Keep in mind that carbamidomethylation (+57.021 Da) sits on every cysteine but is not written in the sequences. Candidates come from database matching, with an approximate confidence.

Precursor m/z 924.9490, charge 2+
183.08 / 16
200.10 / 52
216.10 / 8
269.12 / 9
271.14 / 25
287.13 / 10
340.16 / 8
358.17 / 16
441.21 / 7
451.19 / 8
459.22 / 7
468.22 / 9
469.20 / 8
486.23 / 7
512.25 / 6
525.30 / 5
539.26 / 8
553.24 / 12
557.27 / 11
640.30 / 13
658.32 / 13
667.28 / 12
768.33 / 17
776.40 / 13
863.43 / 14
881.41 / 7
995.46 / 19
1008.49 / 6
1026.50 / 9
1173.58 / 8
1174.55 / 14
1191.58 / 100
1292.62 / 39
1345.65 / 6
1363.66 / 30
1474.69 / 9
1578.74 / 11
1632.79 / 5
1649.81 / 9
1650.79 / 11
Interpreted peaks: 553.24 is y4, 667.28 is y5 +N, 768.33 is y6 +T, 881.41 is y7 +L, 995.46 is y8 +N, 1191.58 is y10 +PV, 1292.62 is y11 +T, 1363.66 is y12 +A, 1578.74 is y14 +SQ, 1649.81 is y15 +A, 200.10 is b2 +AQ, 271.14 is b3 +A, 358.17 is b4 +S, 486.23 is b5 +Q, 557.27 is b6 +A, 658.32 is b7 +T, 1173.58 is y10-H2O, 1174.55 is y10-NH3, 1345.65 is y12-H2O, 1474.69 is y13-NH3, 183.08 is b2-NH3, 340.16 is b4-H2O, 468.22 is b5-H2O, 469.20 is b5-NH3, 539.26 is b6-H2O, 640.30 is b7-H2O, 216.10 is SQ internal, 269.12 is QAS-H2O internal, 287.13 is QAS internal, 525.30 is PVNLT internal
Candidate: AQASQATPVNLTNHSYF
Conf.: high
Not ruled out: none found
Mass error: +1.7 ppm
Matched intensity: 86%
From protein: Galactose mutarotase (GALM, Q96C23)
Organism: Homo sapiens
Precursor neutral mass: 1847.883 Da
Stretches of unproven order: A1-Q2, P8-V9, H14-F17

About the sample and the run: Organism of origin: Homo sapiens. Recorded for this sample: run type: fraction series; material: cell lysate tryptic digest; method: 2D SCX-RP UHPLC-MS/MS, long gradients; fraction: SCX 20 mM salt step. These are HCD spectra.